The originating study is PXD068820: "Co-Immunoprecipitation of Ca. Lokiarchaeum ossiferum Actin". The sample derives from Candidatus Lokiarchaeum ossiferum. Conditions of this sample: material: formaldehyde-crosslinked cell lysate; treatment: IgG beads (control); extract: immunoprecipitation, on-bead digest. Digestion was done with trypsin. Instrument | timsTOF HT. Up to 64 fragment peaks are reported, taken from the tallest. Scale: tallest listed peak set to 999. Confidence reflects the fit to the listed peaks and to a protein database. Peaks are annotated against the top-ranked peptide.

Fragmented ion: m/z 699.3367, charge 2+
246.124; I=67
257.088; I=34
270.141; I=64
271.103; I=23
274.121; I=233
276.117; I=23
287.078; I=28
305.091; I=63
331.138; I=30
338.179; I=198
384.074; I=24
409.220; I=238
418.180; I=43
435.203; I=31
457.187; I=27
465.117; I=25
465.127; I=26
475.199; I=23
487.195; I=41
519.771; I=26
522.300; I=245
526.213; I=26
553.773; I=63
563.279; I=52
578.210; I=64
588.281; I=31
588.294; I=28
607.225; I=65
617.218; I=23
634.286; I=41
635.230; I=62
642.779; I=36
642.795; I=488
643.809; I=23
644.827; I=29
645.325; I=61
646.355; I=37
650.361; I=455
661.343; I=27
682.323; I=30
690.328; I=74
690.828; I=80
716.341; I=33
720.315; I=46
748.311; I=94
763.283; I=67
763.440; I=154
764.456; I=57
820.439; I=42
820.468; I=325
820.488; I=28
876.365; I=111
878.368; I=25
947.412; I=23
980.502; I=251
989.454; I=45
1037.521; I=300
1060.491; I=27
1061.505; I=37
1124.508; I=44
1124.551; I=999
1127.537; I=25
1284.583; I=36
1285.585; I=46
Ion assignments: a2 (246.124), b2 (274.121), int C[+57.0215]SG (305.091), y2 (338.179), y3 (409.220), b4 (418.180), y4 (522.300), y10-H2O²⁺ (553.773), b5 (578.210), b6-H2O (617.218), y11-NH3²⁺ (634.286), b6 (635.230), y11²⁺ (642.795), y5 (650.361), precursor-H2O²⁺ (690.328), precursor-NH3²⁺ (690.828), a7 (720.315), b7 (748.311), y6 (763.440), y7 (820.468), b8 (876.365), y8 (980.502), b9 (989.454), y9 (1037.521), b10 (1060.491), y10 (1124.551), y11 (1284.583), y11 isotope (1285.585)
Suggested sequence: LC[+57.0215]SGC[+57.0215]GIQLAYR
Match confidence: very strong, 99%
Backbone bonds with an ion: 10 of 11 | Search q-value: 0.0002 | From protein: Pyruvate synthase subunit PorB (NEF87_002288, A0ABY6HR71) | Observed mass: 1396.659 Da | Order not shown by the fragments: Y11-R12